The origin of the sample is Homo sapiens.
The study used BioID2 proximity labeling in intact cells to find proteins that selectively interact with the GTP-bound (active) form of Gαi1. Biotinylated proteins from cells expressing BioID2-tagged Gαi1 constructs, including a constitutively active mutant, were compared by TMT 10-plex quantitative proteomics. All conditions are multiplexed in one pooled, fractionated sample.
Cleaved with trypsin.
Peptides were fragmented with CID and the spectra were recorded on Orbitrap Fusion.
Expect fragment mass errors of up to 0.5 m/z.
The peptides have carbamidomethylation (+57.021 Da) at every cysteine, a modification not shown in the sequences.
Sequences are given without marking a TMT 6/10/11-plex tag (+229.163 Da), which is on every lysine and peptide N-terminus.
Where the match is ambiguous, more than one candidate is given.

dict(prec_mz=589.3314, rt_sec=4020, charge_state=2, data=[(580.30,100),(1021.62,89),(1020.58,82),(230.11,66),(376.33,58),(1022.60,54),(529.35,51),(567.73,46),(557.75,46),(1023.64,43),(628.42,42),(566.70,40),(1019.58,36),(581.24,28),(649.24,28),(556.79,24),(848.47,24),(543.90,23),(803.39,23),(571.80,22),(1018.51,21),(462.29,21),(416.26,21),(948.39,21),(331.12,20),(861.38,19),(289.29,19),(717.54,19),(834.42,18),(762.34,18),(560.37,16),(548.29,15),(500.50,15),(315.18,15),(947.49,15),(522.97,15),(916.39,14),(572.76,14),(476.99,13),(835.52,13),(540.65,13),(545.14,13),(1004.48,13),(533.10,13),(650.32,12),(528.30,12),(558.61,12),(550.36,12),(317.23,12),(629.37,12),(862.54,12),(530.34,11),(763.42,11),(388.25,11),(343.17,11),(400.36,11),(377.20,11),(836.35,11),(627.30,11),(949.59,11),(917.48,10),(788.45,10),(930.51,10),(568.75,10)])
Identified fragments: 289.29 = a1, 317.23 = b1, 388.25 = a2, 416.26 = b2, 529.35 = b3, 530.34 = b3 13C, 550.36 = y4, 580.30 = parent-18(2+), 628.42 = b4, 629.37 = b4 13C, 649.24 = y5, 650.32 = y5 13C, 762.34 = y6, 788.45 = b5, 861.38 = y7, 862.54 = y7 13C, 916.39 = b6
Hits: {"SVIVCQSR": "99%"}
Elemental formula: C46[13C]4H89N14[15N]O15S; Calculated monoisotopic mass: 1176.6488 Da; Precursor mass error: -0.5 ppm; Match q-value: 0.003; From protein: Zinc finger and BTB domain-containing protein 21 (ZBTB21, Q9ULJ3); Protein's organism: Homo sapiens